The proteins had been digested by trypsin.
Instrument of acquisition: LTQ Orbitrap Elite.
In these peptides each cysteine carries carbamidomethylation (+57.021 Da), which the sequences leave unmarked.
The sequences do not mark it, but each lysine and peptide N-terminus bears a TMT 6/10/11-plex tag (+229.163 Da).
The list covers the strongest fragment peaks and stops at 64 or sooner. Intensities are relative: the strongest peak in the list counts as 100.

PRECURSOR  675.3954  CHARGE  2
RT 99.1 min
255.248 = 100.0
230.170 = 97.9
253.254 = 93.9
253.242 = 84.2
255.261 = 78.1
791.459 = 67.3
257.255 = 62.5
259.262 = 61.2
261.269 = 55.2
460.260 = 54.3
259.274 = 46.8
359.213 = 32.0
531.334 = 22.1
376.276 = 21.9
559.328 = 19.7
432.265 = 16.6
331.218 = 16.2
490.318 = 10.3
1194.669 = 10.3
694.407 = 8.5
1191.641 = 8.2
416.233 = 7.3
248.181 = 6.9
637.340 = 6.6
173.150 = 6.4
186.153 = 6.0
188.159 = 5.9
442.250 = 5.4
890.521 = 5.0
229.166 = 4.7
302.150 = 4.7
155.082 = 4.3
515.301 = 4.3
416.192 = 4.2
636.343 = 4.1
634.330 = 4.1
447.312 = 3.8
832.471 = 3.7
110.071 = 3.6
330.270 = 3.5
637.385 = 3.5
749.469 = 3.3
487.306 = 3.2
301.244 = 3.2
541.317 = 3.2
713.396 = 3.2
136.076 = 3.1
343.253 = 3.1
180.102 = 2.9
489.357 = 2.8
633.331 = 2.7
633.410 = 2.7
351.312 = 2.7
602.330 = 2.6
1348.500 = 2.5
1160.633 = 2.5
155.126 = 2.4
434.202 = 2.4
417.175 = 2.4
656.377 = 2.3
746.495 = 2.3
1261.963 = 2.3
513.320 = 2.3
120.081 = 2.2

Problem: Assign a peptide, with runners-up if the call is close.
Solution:
1) ETVPGFNK | 99%

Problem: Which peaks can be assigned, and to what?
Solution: 120.081 (Imm-F); 230.170 (cleaved tag); 302.150 (internal PGF); 331.218 (a1); 359.213 (b1); 376.276 (y1); 416.192 (internal PGFN); 432.265 (a2); 442.250 (b2-H2O); 460.260 (b2); 490.318 (y2); 531.334 (a3); 541.317 (b3-H2O); 559.328 (b3); 637.385 (y3); 656.377 (b4); 694.407 (y4); 713.396 (b5); 791.459 (y5); 890.521 (y6)

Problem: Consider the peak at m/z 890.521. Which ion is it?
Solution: Ion: y6. m/z: 890.521. Corresponds to the last 6 residues (VPGFNK), charge 1+.

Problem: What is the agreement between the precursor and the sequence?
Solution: The deviation from the calculated m/z of 675.3951 is +0.4 ppm.